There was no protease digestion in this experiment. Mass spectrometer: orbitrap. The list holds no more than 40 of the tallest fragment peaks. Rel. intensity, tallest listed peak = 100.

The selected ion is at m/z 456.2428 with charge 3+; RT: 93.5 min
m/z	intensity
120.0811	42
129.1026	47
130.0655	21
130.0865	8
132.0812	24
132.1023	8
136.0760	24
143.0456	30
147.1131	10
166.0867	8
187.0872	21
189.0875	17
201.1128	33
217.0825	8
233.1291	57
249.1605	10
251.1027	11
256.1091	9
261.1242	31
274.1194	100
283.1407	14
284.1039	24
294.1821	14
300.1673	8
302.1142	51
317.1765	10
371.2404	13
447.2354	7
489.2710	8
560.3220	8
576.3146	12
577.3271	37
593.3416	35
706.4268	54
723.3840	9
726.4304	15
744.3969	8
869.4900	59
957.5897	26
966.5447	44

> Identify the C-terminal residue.
K, lysine.

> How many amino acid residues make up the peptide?
Peptide length = 11 residues.

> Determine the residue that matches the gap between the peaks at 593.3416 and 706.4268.
Here the gap is 113.0852, a match for leucine or isoleucine (L/I) with its residue mass of 113.0841.

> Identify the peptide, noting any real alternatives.
DWVPYINGKFK, probability 99%

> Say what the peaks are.
274.1194 [a2], 869.4900 [y7], 233.1291 [PY-CO internal], 706.4268 [y6], 302.1142 [b2], 129.1026 [y1-H2O], 966.5447 [y8], 120.0811 [imm. F], 593.3416 [y5], 261.1242 [PY internal], 136.0760 [imm. Y], 284.1039 [b2-H2O], 294.1821 [y2], 576.3146 [y5-NH3], 147.1131 [y1], 300.1673 [NGK internal], 130.0865 [y1-NH3], 447.2354 [NGKF internal]